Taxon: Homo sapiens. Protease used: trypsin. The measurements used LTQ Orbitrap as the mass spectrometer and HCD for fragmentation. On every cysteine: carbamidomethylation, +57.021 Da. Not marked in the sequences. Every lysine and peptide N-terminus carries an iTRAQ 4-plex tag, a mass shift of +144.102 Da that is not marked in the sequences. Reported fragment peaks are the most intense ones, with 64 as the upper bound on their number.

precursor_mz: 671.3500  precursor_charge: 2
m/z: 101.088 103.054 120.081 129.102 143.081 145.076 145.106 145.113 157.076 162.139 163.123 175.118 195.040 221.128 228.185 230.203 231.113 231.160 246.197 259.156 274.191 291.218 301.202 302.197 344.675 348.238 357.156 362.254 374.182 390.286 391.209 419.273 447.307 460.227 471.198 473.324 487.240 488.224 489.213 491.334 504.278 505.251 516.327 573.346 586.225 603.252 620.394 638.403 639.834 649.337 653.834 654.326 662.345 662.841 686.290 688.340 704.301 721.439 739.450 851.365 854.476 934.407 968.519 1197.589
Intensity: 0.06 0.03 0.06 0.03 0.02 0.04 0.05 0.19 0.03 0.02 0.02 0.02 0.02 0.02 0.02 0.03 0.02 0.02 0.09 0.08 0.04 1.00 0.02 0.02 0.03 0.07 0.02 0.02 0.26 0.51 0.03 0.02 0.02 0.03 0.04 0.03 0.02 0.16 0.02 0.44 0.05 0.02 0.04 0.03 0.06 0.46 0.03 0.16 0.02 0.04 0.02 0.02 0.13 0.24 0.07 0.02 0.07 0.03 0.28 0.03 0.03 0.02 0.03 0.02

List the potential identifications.
NDNDTFTVK
Certainty: 99%
Next best: none found

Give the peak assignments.
mz,ion
120.081,F immonium
231.160,a1
259.156,b1
274.191,y1-NH3
291.218,y1
357.156,b2-NH3
374.182,b2
390.286,y2
460.227,a3
471.198,b3-NH3
473.324,y3-H2O
488.224,b3
491.334,y3
586.225,b4-NH3
603.252,b4
620.394,y4-H2O
638.403,y4
662.345,prec-H2O++
662.841,prec-NH3++
686.290,b5-H2O
704.301,b5
721.439,y5-H2O
739.450,y5
851.365,b6
854.476,y6
934.407,b7-H2O
968.519,y7

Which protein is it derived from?
Filamin-A (FLNA, P21333), residues 829 to 837 (not unique: other genes encoding it, 1).

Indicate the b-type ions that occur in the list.
b1, b2, b3, b4, b5 and b6.

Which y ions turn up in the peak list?
y1, y2, y3, y4, y5, y6 and y7.

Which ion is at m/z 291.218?
Ion: y1. m/z: 291.218. Corresponds to the last residue (K), charge 1+.